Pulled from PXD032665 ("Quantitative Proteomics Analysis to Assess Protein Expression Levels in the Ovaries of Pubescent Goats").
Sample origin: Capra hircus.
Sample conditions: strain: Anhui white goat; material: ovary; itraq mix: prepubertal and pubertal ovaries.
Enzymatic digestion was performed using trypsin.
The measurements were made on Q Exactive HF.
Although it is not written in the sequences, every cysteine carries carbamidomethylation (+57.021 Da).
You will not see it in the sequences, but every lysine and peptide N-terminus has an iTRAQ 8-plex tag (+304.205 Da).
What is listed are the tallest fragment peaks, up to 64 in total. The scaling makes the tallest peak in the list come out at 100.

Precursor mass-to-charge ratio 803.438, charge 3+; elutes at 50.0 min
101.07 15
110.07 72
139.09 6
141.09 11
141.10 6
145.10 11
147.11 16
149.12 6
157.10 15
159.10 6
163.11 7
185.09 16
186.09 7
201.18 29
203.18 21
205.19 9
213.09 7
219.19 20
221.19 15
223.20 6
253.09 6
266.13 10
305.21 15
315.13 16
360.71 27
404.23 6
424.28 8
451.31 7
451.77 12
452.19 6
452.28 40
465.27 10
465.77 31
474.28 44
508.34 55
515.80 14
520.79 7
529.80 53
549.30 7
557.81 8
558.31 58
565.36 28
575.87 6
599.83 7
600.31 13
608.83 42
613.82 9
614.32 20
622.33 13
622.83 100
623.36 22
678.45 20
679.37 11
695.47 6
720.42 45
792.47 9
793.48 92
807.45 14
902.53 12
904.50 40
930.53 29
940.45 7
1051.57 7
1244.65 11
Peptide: FLLDHQGELFPSPDGK 0.99
Modified residues: only the fixed ones
Elemental formula: C97[13C]14H170N26[15N]2O31
Intensity explained: 70%
Backbone bonds with an ion: 14 of 15
From protein: Rho GTPase activating protein 1 (ARHGAP1, A0A452FMP2)
Protein positions: 422-437
Residues whose order the peaks leave open: P13-D14
Peak labels:
451.31 y1
508.34 y2
720.42 y4
360.71 y4(2+)
807.45 y5
404.23 y5(2+)
904.50 y6
1051.57 y7
452.28 b1
565.36 b2
678.45 b3
793.48 b4
930.53 b5
465.77 b5(2+)
529.80 b6(2+)
558.31 b7(2+)
1244.65 b8
622.83 b8(2+)
679.37 b9(2+)
520.79 b6-18(2+)
549.30 b7-18(2+)
613.82 b8-18(2+)
614.32 b8-17(2+)
424.28 a1
902.53 a5
157.10 PS-28 internal
185.09 PS internal
186.09 QG internal
213.09 PD internal
253.09 DH internal
266.13 HQ internal
315.13 QGE internal
452.19 HQGE internal
101.07 immonium Q
110.07 immonium H